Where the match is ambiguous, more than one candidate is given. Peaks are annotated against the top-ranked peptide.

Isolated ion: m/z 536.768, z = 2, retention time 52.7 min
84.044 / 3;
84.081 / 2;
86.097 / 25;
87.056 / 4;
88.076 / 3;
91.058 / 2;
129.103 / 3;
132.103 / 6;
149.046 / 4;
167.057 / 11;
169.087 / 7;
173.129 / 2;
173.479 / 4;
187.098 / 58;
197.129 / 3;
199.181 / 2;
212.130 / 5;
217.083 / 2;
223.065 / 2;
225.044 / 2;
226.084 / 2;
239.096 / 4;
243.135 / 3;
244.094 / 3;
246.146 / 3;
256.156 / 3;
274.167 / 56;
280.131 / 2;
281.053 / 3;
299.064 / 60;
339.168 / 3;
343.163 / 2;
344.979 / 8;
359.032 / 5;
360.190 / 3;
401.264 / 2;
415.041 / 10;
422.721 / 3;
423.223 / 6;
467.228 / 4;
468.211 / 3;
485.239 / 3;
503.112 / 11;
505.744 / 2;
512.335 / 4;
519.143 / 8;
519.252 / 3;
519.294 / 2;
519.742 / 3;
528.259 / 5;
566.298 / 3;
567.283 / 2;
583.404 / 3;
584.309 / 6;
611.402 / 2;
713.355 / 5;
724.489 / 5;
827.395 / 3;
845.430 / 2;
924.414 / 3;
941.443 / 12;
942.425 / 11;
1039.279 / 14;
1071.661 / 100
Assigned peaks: y1 132.10, y2 246.15, y3 360.19, b6 584.31, b7 713.36, b8 827.40, b9 941.44, y3-17 343.16, b6-18 566.30, b6-17 567.28, b9-17 924.41, precursor-17^2+ 528.26, imm(E-18) 84.04, imm(L/I) 86.10, imm(N) 87.06
Ranked matches: {"QLASPSENNL": "90%"}
PTMs: none | Theoretical neutral mass: 1071.5197 Da | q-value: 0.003 | Protein: Dystonin (DST, Q03001) | Position in protein: 2668-2677 | Protein's organism: Homo sapiens | Measured neutral mass: 1071.521 Da | Residues the ladder does not order: Q1-S6

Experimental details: Derived from Homo sapiens. Experimental condition: run type: fraction series; strain: SK-N-MC expressing HLA-A*02:01; material: cells; health: Ewing sarcoma; treatment: untreated; extract: HLA class I peptides (bb7.2 immunoprecipitation); fraction: 4. The peptides were analyzed without enzymatic digestion. Instrument = Orbitrap Fusion.